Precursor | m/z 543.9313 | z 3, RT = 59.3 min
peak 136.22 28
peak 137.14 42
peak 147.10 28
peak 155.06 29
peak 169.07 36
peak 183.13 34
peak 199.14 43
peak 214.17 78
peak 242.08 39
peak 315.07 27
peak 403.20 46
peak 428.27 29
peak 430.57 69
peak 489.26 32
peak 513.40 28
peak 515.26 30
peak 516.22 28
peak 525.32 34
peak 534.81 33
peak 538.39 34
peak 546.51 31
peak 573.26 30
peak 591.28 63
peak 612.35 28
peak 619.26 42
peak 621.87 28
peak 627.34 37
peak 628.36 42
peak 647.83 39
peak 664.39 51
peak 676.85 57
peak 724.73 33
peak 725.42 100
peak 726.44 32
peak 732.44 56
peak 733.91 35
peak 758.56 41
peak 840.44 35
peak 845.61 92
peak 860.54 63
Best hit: YNDFLHDPLSLC(+57.02)K(+8.01) - near certain, 99%
Mods: carbamidomethylation on C12 and a heavy SILAC label on K13; Molecular formula: C67[13C]6H108N16[15N]2O22S; Calculated monoisotopic mass: 1628.7748 Da; Share of listed intensity explained: 33%; Bond coverage: 11 of 12; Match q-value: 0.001; From protein: Putative phospholipase B-like 2 (PLBD2, Q8NHP8); Location: 481-493; Precursor neutral mass: 1628.772 Da; Order taken from the database: F4-L5
Peaks accounted for: imm Y at 136.22; y1-H2O at 137.14; y1 at 155.06; y2 at 315.07; y3 at 428.27; y8++ at 489.26; y4 at 515.26; y10++ at 619.26; y5 at 628.36; y11++ at 676.85; y6 at 725.42; y6 isotope at 726.44; y12++ at 733.91; y7 at 840.44

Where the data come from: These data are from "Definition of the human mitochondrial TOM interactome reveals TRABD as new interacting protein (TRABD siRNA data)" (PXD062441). The sample was obtained from Homo sapiens. Sample details: strain: HEK293 Flp-In T-REx; material: whole cell lysate; medium: SILAC DMEM high glucose with 10% dialyzed FBS; time: 72 h after siRNA transfection; silac mix: TRABD siRNA versus non-targeting siRNA. The proteins underwent trypsin digestion. The spectra come from Orbitrap Ascend, and fragmentation was by HCD. Low-resolution MS/MS; allow 0.5 m/z on fragment masses.